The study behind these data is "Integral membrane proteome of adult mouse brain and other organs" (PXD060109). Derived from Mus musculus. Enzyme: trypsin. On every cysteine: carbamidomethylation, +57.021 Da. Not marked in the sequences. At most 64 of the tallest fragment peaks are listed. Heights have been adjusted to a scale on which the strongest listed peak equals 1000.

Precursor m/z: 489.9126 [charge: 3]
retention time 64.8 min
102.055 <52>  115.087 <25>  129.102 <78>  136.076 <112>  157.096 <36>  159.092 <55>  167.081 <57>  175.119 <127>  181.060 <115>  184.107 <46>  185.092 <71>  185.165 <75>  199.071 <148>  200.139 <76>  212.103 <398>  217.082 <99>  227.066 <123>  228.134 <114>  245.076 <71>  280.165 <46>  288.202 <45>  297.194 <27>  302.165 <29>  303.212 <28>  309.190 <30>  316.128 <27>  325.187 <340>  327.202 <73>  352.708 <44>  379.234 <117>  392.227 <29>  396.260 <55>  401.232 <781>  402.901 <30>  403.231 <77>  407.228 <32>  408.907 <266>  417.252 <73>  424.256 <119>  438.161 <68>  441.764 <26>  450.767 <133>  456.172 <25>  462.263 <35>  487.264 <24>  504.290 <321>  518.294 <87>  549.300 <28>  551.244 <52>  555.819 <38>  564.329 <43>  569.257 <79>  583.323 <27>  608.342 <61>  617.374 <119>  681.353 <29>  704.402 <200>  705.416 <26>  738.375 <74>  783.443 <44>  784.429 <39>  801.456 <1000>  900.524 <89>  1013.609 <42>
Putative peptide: SKWEQAGYTELR
P(correct): 90%
Modifications: none
Elemental formula: C65H98N18O21
Calculated monoisotopic mass: 1466.7154 Da
Precursor error: +0.4 ppm
Bond coverage: 6 of 11
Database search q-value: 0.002
Measured neutral mass: 1466.716 Da
Order taken from the database: S1-A6
Fragment annotation:
* 102.055 = immonium E
* 136.076 = immonium Y
* 159.092 = immonium W
* 175.119 = y1
* 288.202 = y2
* 417.252 = y3
* 518.294 = y4
* 681.353 = y5
* 738.375 = y6
Apparently also in the isolation window: EDPNLVPSISNKR (3+, m/z 490.26): b2 245.076, y2 303.212, b4 456.172, y4 504.290, b5 569.257, y5 617.374, y6 704.402, y7 801.456, y8 900.524, y9 1013.609